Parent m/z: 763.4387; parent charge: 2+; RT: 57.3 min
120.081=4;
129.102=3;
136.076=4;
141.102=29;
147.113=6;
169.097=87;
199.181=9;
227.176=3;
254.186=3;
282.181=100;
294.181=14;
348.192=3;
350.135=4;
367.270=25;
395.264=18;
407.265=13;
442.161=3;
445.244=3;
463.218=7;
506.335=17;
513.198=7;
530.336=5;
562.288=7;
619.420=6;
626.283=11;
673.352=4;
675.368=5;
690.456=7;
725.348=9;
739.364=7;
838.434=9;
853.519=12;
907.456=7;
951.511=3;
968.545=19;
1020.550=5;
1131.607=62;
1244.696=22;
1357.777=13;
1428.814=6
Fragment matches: 282.181 b3 | 169.097 b2 | 1131.607 y9 | 141.102 a2 | 367.270 a4 | 1244.696 y10 | 968.545 y8 | 395.264 b4 | 506.335 y4 | 294.181 y2 | 407.265 y3 | 1357.777 y11 | 853.519 y7 | 199.181 int. LI-CO | 690.456 y6 | 907.456 b8 | 463.218 int. DYAI | 513.198 int. YDYA | 1428.814 y12 | 619.420 y5 | 147.113 y1 | 673.352 b6 | 136.076 Y immonium | 350.135 int. DYA | 120.081 F immonium | 227.176 int. LI | 254.186 a3 | 951.511 y8-NH3 | 442.161 int. YDY | 129.102 y1-H2O | 348.192 int. YAI
Proposed sequence: PALIYDYAIVLFK, confident, 99%
Molecular formula: C77H116N14O18 | Calculated monoisotopic mass: 1524.8592 Da | Error: +2.4 ppm | Share of listed intensity explained: 90% | From protein: Protein sel-1 homolog 3 (SEL1L3, Q68CR1) | Residues: 727-739

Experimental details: The sample under study is from Homo sapiens. How were the ions fragmented? By HCD.